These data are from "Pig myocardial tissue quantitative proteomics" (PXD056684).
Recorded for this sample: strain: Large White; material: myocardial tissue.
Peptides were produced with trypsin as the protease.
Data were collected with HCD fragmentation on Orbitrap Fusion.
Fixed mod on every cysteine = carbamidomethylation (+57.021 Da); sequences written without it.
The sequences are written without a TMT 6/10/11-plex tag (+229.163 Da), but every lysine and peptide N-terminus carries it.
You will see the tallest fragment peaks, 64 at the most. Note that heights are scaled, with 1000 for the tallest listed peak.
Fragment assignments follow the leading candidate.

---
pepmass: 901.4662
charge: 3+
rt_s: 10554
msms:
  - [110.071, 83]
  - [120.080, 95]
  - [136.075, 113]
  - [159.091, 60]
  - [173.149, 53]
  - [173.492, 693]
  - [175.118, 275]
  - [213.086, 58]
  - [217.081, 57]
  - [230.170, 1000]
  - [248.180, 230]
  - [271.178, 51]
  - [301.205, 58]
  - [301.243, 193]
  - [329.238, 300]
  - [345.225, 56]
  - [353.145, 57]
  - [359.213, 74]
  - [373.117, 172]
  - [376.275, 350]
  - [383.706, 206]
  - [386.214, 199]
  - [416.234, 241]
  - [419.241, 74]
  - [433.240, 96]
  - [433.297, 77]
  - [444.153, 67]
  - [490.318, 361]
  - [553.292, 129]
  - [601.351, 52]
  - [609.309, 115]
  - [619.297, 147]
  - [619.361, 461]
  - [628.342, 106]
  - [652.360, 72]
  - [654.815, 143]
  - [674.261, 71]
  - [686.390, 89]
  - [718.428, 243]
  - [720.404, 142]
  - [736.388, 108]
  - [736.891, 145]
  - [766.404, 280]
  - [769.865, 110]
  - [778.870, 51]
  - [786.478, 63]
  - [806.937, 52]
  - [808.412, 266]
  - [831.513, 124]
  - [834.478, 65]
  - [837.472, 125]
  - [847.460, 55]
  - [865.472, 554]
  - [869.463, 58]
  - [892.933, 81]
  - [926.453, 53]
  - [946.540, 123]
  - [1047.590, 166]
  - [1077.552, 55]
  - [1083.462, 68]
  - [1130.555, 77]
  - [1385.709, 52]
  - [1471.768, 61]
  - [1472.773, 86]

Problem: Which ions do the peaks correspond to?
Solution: 376.275 y1 | 433.297 y2 | 490.318 y3 | 619.361 y4 | 718.428 y5 | 831.513 y6 | 946.540 y7 | 1047.590 y8 | 301.205 b1 | 416.234 b2 | 553.292 b3 | 652.360 b4 | 766.404 b5 | 383.706 b5++ | 865.472 b6 | 433.240 b6++ | 1077.552 b8 | 619.297 b9++ | 654.815 b10++ | 778.870 b12++ | 601.351 y4-H2O | 847.460 b6-H2O | 769.865 b12-H2O++ | 837.472 a6 | 213.086 internal PD | 217.081 internal TD | 373.117 internal PDC | 444.153 internal PDCA | 110.071 imm H | 120.080 imm F | 230.170 intact tag

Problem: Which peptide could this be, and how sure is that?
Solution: AN(+0.98)HVNVPDCAFTVTDLVEGGK
Assignment confidence: very strong, 99%
Close rivals: none found

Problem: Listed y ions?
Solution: y1, y2, y3, y4, y5, y6, y7 and y8.

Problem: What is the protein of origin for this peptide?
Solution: Titin (A0A480SN35), residues 15098 to 15118; it is shared, with other genes numbering 19.